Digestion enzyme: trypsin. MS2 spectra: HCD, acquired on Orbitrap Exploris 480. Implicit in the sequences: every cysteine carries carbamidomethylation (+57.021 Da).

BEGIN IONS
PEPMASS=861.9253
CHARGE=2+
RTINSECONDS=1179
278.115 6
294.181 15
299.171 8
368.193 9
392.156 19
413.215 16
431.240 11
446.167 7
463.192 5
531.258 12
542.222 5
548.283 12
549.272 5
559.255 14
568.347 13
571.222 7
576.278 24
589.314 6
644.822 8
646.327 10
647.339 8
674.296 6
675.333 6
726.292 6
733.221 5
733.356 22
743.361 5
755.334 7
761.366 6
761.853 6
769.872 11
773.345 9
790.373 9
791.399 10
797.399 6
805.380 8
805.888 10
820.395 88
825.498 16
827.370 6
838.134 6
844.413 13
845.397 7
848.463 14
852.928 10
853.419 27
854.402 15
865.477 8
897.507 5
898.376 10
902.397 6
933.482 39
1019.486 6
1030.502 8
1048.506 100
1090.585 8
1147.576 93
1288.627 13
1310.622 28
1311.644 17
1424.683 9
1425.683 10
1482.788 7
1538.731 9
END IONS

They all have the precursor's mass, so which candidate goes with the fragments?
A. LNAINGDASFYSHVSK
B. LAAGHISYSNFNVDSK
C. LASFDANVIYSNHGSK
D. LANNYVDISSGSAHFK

Option: D; peptide: LANNYVDISSGSAHFK.

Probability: 99%
Ion assignments: 294.18 = y2 +FK; 431.24 = y3 +H; 589.31 = y5 +SA; 646.33 = y6 +G; 733.36 = y7 +S; 820.40 = y8 +S; 933.48 = y9 +I; 1048.51 = y10 +D; 1147.58 = y11 +V; 1310.62 = y12 +Y; 1424.68 = y13 +N; 1538.73 = y14 +N; 769.87 = y14++; 805.38 = y15++ +A; 299.17 = b3 +LAN; 413.22 = b4 +N; 576.28 = b5 +Y; 790.37 = b7 +VD; 1030.50 = y10-H2O; 559.26 = b5-NH3; 773.35 = b7-NH3; 548.28 = a5; 852.93 = precursor-H2O++; 853.42 = precursor-NH3++; 278.12 = NY internal; 392.16 = NNY internal; 463.19 = ANNY internal; 805.89 = y15++ isotope; 1425.68 = y13 isotope